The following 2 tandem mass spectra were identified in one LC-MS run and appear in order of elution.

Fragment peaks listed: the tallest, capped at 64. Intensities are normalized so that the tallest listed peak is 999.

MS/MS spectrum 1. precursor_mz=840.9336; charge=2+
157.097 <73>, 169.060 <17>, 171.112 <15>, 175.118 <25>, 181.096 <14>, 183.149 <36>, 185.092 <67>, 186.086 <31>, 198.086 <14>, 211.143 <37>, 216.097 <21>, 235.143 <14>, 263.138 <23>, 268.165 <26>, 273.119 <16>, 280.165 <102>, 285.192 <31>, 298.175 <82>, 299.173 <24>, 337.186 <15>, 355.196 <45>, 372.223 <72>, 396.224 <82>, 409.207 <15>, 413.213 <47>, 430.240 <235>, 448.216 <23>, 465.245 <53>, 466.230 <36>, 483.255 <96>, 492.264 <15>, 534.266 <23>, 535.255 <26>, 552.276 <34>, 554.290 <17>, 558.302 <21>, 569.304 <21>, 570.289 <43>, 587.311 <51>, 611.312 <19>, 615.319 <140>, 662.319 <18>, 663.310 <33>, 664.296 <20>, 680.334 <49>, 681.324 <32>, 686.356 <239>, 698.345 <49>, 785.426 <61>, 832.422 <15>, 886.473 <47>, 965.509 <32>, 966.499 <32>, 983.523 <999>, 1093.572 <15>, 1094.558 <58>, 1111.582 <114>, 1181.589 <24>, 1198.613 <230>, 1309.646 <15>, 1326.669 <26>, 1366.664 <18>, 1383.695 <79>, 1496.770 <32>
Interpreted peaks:
| m/z | ion |
|---|---|
| 157.097 | a2+ |
| 171.112 | LG internal |
| 175.118 | y1+ |
| 183.149 | PL-CO internal |
| 185.092 | b2+ |
| 186.086 | GQ internal |
| 198.086 | QS-H2O internal |
| 211.143 | PL internal |
| 216.097 | QS internal |
| 268.165 | PLG internal |
| 273.119 | GQS internal |
| 280.165 | b3-H2O+ |
| 298.175 | b3+ |
| 337.186 | b4-H2O+ |
| 355.196 | b4+ |
| 396.224 | PLGQ internal |
| 413.213 | y4-NH3+ |
| 430.240 | y4+ |
| 465.245 | b5-H2O+ |
| 466.230 | b5-NH3+ |
| 483.255 | b5+ |
| 492.264 | y10++ |
| 552.276 | b6-H2O+ |
| 554.290 | PTVAGQ internal |
| 558.302 | y5+ |
| 570.289 | b6+ |
| 611.312 | PLGQSQ internal |
| 615.319 | y6+ |
| 680.334 | b7-H2O+ |
| 681.324 | b7-NH3+ |
| 686.356 | y7+ |
| 698.345 | b7+ |
| 785.426 | y8+ |
| 832.422 | precursor-NH3++ |
| 886.473 | y9+ |
| 965.509 | y10-H2O+ |
| 966.499 | y10-NH3+ |
| 983.523 | y10+ |
| 1093.572 | y11-H2O+ |
| 1094.558 | y11-NH3+ |
| 1111.582 | y11+ |
| 1181.589 | y12-NH3+ |
| 1198.613 | y12+ |
| 1309.646 | y13-NH3+ |
| 1326.669 | y13+ |
| 1366.664 | y14-NH3+ |
| 1383.695 | y14+ |
| 1496.770 | y15+ |
Call: SPLGQSQPTVAGQPSAR - 99%
Modifications: none
Molecular formula: C70H117N23O25
Calculated monoisotopic mass: 1679.8591 Da
Bonds covered: 13 of 16
Protein's organism: Homo sapiens
Order not fixed by the main ion series: S1-P2, P14-A16

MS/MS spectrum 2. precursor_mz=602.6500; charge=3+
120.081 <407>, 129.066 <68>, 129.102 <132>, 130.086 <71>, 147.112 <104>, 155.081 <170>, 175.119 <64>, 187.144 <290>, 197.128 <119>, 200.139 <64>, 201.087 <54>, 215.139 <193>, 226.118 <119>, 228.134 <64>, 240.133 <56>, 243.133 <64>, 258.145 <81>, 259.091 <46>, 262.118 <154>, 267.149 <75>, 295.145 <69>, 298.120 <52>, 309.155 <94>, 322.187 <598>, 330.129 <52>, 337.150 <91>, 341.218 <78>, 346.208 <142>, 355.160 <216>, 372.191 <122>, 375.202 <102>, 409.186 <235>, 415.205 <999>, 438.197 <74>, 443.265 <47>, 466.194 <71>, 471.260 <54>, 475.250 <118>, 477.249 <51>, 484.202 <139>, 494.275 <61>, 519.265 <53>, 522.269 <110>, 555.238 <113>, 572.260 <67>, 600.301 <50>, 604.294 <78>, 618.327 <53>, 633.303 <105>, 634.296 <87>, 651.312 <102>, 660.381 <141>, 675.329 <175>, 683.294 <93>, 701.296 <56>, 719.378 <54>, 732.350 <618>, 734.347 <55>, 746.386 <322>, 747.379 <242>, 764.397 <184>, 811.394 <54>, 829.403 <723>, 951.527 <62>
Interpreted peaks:
| m/z | ion |
|---|---|
| 120.081 | F immonium |
| 129.066 | GA internal |
| 129.102 | y1-H2O+ |
| 130.086 | y1-NH3+ |
| 147.112 | y1+ |
| 155.081 | PG internal |
| 197.128 | VP internal |
| 200.139 | NI-CO internal |
| 201.087 | AE internal |
| 215.139 | a2+ |
| 226.118 | PGA internal |
| 228.134 | NI internal |
| 243.133 | b2+ |
| 258.145 | y2-NH3+ |
| 259.091 | EE internal |
| 262.118 | FN internal |
| 267.149 | FF-CO internal |
| 295.145 | FF internal |
| 330.129 | AEE internal |
| 341.218 | NIL internal |
| 346.208 | y3+ |
| 355.160 | PGAE internal |
| 372.191 | b3-H2O+ |
| 375.202 | FNI internal |
| 409.186 | FFN internal |
| 415.205 | y8++ |
| 475.250 | y4+ |
| 484.202 | PGAEE internal |
| 519.265 | b4-H2O+ |
| 522.269 | IFFN internal |
| 555.238 | PGAEEA internal |
| 604.294 | y5+ |
| 633.303 | b5-H2O+ |
| 651.312 | b5+ |
| 675.329 | y6+ |
| 732.350 | y7+ |
| 746.386 | b6-H2O+ |
| 764.397 | b6+ |
| 811.394 | y8-H2O+ |
| 829.403 | y8+ |
Call: EIFFNILVPGAEEAQK selected as M+1 - 90%
Modifications: none
Molecular formula: C84H129N19O25
Calculated monoisotopic mass: 1803.9407 Da
Bonds covered: 10 of 15
Protein's organism: Homo sapiens
Order not fixed by the main ion series: E1-I2, F3-N5, L7-V8, A14-Q15

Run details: The sample analysed here came from Homo sapiens. Protease for the digest: trypsin. Fragmentation was carried out by HCD.